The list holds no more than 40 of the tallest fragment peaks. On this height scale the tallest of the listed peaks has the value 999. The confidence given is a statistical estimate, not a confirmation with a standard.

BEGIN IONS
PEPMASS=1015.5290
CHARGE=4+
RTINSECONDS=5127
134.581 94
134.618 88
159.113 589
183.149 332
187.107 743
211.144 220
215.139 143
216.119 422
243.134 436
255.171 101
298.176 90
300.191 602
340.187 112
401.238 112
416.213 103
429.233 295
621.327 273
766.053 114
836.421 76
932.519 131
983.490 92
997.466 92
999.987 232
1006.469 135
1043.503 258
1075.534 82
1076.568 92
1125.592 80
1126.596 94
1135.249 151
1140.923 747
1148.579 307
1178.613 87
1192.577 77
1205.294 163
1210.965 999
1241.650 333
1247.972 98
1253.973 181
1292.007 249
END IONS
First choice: SVIEPLPVTPTRDVATSPISPTENNTTPPDALTRNTEK 90%
Modified residues: none | Mass error: +1.5 ppm | Cleavages seen: 12 of 37 | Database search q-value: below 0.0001 | Protein: Serine/threonine-protein kinase PAK 1 (Pak1, O88643) | Protein positions: 204-241 | Protein's organism: Mus musculus | Precursor neutral mass: 4058.087 Da
Explained peaks:
159.113,a2
183.149,internal-PL-CO
187.107,b2
211.144,internal-PL
215.139,internal-LT
243.134,internal-IE
298.176,internal-PVT
300.191,b3
340.187,internal-IEP
401.238,a4
429.233,b4
621.327,y11²⁺
766.053,y21³⁺
836.421,y15²⁺
932.519,y8
999.987,y18²⁺
1043.503,y19²⁺
1075.534,y30³⁺
1126.596,y10-H2O
1140.923,y32³⁺
1148.579,y21²⁺
1178.613,y33³⁺
1210.965,y34³⁺
1241.650,y11
1253.973,y35³⁺

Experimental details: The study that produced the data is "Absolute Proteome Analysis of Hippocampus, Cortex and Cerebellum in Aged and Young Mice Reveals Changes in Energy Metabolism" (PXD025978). This sample is of Mus musculus origin. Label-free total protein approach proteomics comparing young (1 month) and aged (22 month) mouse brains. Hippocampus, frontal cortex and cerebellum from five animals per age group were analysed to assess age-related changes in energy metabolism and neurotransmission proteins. The sample: strain: C57BL/10J; extract: SDS lysate, MED FASP LysC and trypsin digest. Proteolysis: trypsin. Peptides were fragmented with HCD and the spectra were recorded on Q Exactive HF.